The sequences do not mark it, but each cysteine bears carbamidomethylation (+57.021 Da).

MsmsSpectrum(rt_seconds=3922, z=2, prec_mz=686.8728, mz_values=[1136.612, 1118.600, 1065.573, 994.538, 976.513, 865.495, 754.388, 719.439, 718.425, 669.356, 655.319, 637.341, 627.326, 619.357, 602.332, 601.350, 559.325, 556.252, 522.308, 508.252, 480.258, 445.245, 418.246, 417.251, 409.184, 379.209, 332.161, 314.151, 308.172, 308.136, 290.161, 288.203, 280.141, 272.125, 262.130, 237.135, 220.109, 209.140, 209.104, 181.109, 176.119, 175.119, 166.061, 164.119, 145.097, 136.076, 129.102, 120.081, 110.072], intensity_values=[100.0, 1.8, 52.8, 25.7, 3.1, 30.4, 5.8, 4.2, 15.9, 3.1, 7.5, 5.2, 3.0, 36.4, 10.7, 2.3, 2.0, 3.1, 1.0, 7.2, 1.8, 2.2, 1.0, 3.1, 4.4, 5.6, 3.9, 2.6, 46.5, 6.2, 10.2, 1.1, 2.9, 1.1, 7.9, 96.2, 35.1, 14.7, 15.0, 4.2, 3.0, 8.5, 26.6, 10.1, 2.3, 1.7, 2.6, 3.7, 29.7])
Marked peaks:
mz,ion
175.119,y1 +R
288.203,y2 +L
522.308,y4 +SF
619.357,y5 +P
718.425,y6 +V
865.495,y7 +F
994.538,y8 +E
1065.573,y9 +A
1136.612,y10 +A
637.341,y11^2 +H
237.135,b2 +VH
308.172,b3 +A
379.209,b4 +A
508.252,b5 +E
655.319,b6 +F
754.388,b7 +V
418.246,y3-NH3
601.350,y5-H2O
602.332,y5-NH3
1118.600,y10-H2O
290.161,b3-H2O
209.140,a2
480.258,a5
627.326,a6
181.109,internal HA-CO
209.104,internal HA
272.125,internal AAE
280.141,internal HAA
314.151,internal PSF-H2O
332.161,internal PSF
409.184,internal HAAE
445.245,internal PSFL
110.072,immonium H
120.081,immonium F
Peptide matches:
1. VHAAEFVPSFLR, probability 0.99
Modified residues: none; Chemical formula: C65H97N17O16; Calculated mass: 1371.7299 Da; Error: +0.8 ppm; Backbone bonds with an ion: 10 of 11; Protein: Eukaryotic peptide chain release factor GTP-binding subunit ERF3B (GSPT2, Q8IYD1); Protein's organism: Homo sapiens; Measured neutral mass: 1371.731 Da; Residues whose order the peaks leave open: S9-F10

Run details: Biological source: Homo sapiens. Fragment ions were generated by HCD.